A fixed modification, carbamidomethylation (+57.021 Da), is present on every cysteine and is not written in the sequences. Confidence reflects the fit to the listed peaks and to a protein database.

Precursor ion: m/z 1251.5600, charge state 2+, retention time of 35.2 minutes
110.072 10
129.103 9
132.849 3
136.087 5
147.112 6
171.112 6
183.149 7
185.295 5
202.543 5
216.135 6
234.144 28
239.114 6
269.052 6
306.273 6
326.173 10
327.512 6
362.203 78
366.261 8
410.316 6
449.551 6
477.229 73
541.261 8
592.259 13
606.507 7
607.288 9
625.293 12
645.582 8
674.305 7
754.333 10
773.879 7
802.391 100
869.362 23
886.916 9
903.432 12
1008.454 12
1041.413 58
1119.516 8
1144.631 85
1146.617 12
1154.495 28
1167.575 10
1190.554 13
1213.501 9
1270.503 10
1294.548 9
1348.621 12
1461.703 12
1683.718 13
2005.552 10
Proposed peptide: AVTDTHEN(deam)GDLGTASETPLDDGASK
Estimated probability: 0.99
Modified residues: deamidation on N8 | Calculated mass: 2501.1042 Da | Precursor error: +0.5 ppm | Intensity explained: 67% | From protein: Golgi-associated PDZ and coiled-coil motif-containing protein (GOPC, Q9HD26) | Organism: Homo sapiens | Measured neutral mass: 2501.105 Da | Order taken from the database: A1-V2, T3-H6, G9-D10, G12-T13, S15-E16, P18-L19, G22-A23
Peaks accounted for: immonium H = 110.072, y1-H2O = 129.103, y1 = 147.112, b2 = 171.112, y2-H2O = 216.135, y2 = 234.144, internal-TH = 239.114, internal-PLD = 326.173, y4 = 362.203, y5 = 477.229, y6 = 592.259, b6-H2O = 607.288, b6 = 625.293, b7 = 754.333, y8 = 802.391, b8 = 869.362, y9 = 903.432, b10 = 1041.413, y11 = 1119.516, b11 = 1154.495, y12 = 1190.554, b13-H2O = 1294.548, y14 = 1348.621, y15 = 1461.703

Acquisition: This one is from Homo sapiens. Protease: trypsin. The spectra were recorded with HCD fragmentation.